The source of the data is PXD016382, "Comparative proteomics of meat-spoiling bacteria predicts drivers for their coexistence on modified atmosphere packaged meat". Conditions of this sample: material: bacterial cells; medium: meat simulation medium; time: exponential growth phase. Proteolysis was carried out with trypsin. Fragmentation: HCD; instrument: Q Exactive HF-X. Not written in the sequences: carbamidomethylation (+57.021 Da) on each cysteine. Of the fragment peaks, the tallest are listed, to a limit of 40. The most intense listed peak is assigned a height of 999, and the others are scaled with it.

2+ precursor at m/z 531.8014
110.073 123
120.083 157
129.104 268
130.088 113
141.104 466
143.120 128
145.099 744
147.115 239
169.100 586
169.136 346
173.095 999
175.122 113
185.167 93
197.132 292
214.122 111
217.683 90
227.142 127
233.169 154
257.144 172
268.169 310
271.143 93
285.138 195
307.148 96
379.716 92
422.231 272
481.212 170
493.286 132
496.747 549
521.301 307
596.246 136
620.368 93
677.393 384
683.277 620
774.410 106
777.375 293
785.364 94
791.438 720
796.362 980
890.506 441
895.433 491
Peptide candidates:
#1 TAVNGVVSSTK 99%
Modified residues: none
Chemical formula: C44H79N13O17
Precursor error: +15.6 ppm
Intensity explained: 40%
Peak identities: {"173.095": "b2", "145.099": "a2", "791.438": "y8", "890.506": "y9", "677.393": "y7", "521.301": "y5", "422.231": "y4", "129.104": "y1-H2O", "147.115": "y1", "130.088": "y1-NH3", "774.410": "y8-NH3", "271.143": "int. VNG", "620.368": "y6"}